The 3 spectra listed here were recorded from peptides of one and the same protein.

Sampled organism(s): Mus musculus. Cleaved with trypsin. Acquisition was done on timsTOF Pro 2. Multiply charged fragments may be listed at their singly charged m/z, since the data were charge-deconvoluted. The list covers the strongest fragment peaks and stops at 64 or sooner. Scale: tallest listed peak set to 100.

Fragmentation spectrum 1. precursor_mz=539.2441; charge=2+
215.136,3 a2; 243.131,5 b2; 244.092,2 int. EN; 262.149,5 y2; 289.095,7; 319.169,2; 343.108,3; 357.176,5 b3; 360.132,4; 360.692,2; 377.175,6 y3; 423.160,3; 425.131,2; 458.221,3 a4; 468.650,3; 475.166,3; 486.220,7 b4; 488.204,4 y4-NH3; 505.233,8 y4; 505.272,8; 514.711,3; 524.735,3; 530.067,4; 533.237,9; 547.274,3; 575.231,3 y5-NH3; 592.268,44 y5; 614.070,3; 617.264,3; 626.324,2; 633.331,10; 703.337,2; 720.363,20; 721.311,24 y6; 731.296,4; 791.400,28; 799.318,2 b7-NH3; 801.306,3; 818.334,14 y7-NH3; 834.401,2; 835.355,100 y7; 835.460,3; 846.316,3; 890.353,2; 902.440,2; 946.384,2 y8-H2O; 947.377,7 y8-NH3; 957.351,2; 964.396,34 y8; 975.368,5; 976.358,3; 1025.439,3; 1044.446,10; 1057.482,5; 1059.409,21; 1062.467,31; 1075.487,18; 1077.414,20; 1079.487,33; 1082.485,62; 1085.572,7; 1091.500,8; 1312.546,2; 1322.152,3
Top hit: LENESQDSR
Match confidence: high, 99%

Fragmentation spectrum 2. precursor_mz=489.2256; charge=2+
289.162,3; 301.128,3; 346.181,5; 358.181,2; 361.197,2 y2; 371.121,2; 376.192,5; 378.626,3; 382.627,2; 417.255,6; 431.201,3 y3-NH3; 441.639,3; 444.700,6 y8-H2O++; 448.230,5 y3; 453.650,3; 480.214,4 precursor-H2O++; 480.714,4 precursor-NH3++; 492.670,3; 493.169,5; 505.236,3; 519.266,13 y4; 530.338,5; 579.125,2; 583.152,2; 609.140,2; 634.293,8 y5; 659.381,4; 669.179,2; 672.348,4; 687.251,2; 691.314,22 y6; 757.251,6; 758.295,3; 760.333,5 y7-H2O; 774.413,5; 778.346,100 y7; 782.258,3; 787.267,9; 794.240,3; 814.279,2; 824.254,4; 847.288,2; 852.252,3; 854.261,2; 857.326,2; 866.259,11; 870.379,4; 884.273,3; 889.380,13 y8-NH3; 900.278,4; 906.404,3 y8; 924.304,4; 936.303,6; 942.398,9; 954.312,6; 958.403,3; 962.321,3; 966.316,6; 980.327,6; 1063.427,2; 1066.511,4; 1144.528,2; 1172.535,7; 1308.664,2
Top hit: AQSGDASWR
Match confidence: high, 99%

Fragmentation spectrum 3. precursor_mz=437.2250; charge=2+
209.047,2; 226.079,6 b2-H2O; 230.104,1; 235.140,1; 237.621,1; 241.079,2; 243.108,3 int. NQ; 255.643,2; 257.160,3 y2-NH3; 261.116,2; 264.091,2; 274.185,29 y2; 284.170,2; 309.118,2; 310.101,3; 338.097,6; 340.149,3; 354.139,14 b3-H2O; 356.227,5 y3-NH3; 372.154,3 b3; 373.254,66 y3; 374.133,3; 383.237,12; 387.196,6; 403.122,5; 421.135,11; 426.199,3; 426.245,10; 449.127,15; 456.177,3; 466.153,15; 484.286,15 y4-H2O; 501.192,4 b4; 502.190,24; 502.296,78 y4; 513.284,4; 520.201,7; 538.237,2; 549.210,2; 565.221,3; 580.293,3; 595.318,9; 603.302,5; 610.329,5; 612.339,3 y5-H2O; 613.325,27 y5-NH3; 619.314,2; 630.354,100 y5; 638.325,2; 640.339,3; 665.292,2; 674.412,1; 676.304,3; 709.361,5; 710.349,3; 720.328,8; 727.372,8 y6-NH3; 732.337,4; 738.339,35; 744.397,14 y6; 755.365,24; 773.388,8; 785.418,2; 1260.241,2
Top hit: ENQEVVR
Match confidence: high, 99%

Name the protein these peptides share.
Nestin (Nes, Q6P5H2).